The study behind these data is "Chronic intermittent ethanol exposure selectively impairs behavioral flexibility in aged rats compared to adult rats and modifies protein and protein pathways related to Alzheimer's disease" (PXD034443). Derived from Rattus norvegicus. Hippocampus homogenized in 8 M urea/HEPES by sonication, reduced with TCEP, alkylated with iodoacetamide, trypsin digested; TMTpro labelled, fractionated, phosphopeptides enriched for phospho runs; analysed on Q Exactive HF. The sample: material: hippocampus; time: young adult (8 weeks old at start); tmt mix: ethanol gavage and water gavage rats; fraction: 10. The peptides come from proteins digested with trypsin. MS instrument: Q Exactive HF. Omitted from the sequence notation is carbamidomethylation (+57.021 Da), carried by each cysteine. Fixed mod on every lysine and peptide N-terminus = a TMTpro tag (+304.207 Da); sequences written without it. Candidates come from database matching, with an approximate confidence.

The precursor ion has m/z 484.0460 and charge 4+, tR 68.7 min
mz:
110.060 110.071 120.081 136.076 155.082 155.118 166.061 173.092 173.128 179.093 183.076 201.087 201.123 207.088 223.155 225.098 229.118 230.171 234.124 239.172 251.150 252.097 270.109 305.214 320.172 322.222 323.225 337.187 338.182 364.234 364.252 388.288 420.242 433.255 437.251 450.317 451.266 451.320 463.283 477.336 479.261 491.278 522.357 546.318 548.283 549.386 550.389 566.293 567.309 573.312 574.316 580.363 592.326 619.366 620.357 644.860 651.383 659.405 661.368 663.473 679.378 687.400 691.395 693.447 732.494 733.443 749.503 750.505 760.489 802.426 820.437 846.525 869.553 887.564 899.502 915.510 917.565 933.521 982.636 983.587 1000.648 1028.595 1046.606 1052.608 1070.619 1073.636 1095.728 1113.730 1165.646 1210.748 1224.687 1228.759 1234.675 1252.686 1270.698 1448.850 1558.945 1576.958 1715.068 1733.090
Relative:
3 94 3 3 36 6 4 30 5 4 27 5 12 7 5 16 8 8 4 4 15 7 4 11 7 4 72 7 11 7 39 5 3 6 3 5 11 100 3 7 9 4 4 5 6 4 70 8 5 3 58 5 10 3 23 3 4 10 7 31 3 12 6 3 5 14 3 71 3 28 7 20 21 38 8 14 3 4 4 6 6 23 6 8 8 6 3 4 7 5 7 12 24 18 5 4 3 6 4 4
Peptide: EASIDILHSIVK 0.99
PTMs: only the fixed ones; Chemical formula: C75[13C]14H151N17[15N]4O25; Intensity explained: 59%; Bond coverage: 9 of 11; Precursor neutral mass: 1932.155 Da; Residues whose order the peaks leave open: E1-S3
Peak assignments:
451.32  y1
110.07  Imm-H
750.51  y4
550.39  y2
574.32  b3-H2O
887.56  y5
663.47  y3
802.43  b5-H2O
1028.60  b7-H2O
869.55  y5-H2O
1252.69  b9-H2O
225.10  HS internal
251.15  LH internal
915.51  b6-H2O
687.40  b4-H2O
201.12  SI internal
1228.76  y8
338.18  LHS internal
451.27  ILHS internal
305.21  whole tag
592.33  b3
479.26  DILH internal
229.12  ID internal
1165.65  b8-H2O
320.17  LHS-H2O internal
364.23  ILH internal
207.09  HS-H2O internal
820.44  b5
1046.61  b7
1000.65  y6
1210.75  y8-H2O
223.16  LH-CO internal
173.13  SI-CO internal
732.49  y4-H2O
1270.70  b9
933.52  b6
982.64  y6-H2O
1113.73  y7
437.25  HSIV internal
1095.73  y7-H2O